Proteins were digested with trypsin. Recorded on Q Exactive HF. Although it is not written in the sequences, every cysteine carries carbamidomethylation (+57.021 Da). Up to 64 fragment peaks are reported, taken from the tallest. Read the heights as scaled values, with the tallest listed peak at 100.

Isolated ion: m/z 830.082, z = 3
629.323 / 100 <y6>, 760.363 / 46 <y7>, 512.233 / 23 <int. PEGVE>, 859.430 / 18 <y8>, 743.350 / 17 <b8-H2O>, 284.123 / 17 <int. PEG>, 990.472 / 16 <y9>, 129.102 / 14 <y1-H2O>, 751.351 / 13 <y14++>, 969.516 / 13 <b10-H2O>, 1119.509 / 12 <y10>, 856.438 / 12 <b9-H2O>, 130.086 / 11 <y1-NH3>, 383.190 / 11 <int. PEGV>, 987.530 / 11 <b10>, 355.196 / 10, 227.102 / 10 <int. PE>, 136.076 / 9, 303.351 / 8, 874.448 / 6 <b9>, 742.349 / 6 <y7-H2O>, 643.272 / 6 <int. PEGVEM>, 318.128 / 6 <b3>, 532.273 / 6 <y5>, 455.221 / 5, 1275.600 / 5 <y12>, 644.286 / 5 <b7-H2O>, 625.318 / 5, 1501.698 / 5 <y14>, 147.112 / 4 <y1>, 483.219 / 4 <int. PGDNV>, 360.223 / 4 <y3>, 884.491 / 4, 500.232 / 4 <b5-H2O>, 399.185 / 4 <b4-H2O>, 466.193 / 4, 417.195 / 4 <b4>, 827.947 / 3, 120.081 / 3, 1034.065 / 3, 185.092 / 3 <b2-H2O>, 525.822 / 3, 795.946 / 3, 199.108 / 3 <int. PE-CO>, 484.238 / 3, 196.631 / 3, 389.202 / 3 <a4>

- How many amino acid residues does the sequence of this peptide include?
  24 amino acid residues.

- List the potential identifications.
  TTDVTGSVILPEGVEMVMPGDNVK [99%]

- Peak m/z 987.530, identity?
  m/z 987.530 is identified as b10, representing the first 10 residues (TTDVTGSVIL), charge 1+.

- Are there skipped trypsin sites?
  No missed cleavages.

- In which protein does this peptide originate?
  Elongation factor Tu (tuf, B9L7I8, Nautilia profundicola), residues 340 to 363.